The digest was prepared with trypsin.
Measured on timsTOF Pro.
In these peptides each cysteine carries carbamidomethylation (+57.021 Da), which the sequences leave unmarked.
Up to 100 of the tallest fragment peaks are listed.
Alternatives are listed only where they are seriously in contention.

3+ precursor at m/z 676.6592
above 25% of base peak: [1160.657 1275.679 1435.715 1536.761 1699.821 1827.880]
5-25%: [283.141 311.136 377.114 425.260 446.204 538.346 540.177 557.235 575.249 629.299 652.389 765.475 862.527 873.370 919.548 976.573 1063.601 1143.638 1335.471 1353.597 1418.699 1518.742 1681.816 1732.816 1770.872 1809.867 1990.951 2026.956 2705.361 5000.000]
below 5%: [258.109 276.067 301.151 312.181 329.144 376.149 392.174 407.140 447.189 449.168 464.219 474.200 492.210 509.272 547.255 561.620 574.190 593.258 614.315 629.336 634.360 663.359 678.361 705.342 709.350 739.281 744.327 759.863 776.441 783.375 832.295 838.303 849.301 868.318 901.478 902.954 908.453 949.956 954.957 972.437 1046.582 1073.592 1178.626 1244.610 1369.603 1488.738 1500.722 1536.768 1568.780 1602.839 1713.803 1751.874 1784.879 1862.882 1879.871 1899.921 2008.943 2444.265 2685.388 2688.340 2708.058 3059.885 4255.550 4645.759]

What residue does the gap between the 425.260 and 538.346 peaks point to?
The spacing comes out at 113.086. That corresponds to leucine or isoleucine (L/I), residue mass 113.084.

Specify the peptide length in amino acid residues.
A total of 19 residues.

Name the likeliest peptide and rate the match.
EAGAYTCDPSGGPLNLLHR
Confidence: 99%
Also possible: none

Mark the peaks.
1160.657 -> y11, 1536.761 -> y14, 1699.821 -> y15, 1435.715 -> y13, 1275.679 -> y12, 1827.880 -> y17, 862.527 -> y7, 1063.601 -> y10, 652.389 -> y5, 976.573 -> y9, 919.548 -> y8, 575.249 -> b6-H2O, 311.136 -> b4-H2O, 1681.816 -> y15-H2O, 425.260 -> y3, 1809.867 -> y17-H2O, 377.114 -> internal TCD, 540.177 -> internal YTCD, 538.346 -> y4, 1770.872 -> y16, 765.475 -> y6, 1418.699 -> y13-NH3, 1518.742 -> y14-H2O, 1143.638 -> y11-NH3, 492.210 -> b5, 474.200 -> b5-H2O, 868.318 -> b8, 629.336 -> y12-H2O++, 312.181 -> y2, 709.350 -> y13-H2O++, 301.151 -> a4, 276.067 -> internal CD, 258.109 -> b3, 593.258 -> b6, 509.272 -> internal PSGGPL, 1046.582 -> y10-NH3, 329.144 -> b4, 949.956 -> y18++